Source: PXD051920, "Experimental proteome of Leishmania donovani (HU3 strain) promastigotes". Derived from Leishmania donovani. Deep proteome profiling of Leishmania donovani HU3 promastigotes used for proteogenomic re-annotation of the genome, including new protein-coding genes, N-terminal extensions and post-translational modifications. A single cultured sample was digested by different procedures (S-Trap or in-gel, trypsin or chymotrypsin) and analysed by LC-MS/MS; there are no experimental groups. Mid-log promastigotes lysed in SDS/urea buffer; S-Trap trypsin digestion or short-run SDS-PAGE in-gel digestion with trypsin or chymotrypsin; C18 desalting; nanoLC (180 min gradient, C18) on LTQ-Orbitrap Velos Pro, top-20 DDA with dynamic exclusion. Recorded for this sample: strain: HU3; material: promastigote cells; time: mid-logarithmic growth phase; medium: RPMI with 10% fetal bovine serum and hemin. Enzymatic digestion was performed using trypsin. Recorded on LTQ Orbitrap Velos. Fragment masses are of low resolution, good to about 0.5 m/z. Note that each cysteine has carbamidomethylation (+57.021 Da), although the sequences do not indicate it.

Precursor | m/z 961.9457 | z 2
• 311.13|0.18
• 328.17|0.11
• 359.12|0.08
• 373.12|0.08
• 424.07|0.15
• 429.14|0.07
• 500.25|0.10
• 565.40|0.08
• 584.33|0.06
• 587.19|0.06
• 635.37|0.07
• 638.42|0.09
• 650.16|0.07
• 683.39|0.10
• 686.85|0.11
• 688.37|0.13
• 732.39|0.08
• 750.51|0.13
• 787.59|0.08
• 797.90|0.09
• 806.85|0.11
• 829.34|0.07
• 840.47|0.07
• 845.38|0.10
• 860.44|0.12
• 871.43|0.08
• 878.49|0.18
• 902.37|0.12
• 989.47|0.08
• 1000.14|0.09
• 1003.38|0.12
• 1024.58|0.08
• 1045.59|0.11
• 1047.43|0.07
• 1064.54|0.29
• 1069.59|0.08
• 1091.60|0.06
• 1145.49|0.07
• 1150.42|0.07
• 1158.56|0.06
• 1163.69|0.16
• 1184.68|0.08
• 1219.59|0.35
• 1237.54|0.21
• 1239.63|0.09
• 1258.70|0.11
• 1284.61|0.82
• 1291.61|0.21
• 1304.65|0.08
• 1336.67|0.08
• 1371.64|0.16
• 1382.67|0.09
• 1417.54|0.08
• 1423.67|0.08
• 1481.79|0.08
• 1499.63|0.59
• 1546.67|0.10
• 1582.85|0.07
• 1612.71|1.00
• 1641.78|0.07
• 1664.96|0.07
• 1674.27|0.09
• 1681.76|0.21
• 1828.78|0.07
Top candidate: ADEIASWTSHSVSQIYE
Probability: 99%
Modifications: none; Formula: C84H123N21O31; Error: +3.9 ppm; Explained intensity: 40%; Cleavages seen: 8 of 16; Neutral mass: 1921.877 Da
Peak annotations: 311.13 [y2], 424.07 [y3], 429.14 [b4], 500.25 [b5], 587.19 [b6], 750.51 [b14^2], 806.85 [b15^2], 1150.42 [y10], 1284.61 [b12], 1336.67 [y11], 1371.64 [b13], 1423.67 [y12], 1499.63 [b14], 1612.71 [b15]